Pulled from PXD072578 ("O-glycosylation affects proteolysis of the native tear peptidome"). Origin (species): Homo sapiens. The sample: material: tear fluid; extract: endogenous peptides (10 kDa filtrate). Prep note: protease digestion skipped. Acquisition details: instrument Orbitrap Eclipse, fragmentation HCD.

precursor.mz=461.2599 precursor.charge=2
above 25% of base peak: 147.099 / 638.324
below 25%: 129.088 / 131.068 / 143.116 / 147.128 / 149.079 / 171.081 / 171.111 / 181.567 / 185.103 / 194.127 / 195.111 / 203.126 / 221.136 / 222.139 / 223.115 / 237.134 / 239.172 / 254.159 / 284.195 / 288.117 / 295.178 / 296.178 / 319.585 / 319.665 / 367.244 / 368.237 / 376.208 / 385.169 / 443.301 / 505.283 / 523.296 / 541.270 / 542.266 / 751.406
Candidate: GLLPRPPGD [almost certain, 99%]
Intensity explained: 63%; Protein: Proline-rich protein 4 (PRR4, Q16378); Protein positions: 53-61; Protein's organism: Homo sapiens; Neutral mass: 920.505 Da
Fragment ions:
y3+	288.117
y4+	385.169
y5+	541.270
y6+	638.324
y6++	319.665
y7+	751.406
y7++	376.208
b2+	171.111
b3+	284.195
a2+	143.116
internal PP	195.111
internal PR	254.159
internal LPR	367.244
internal PRPPG	505.283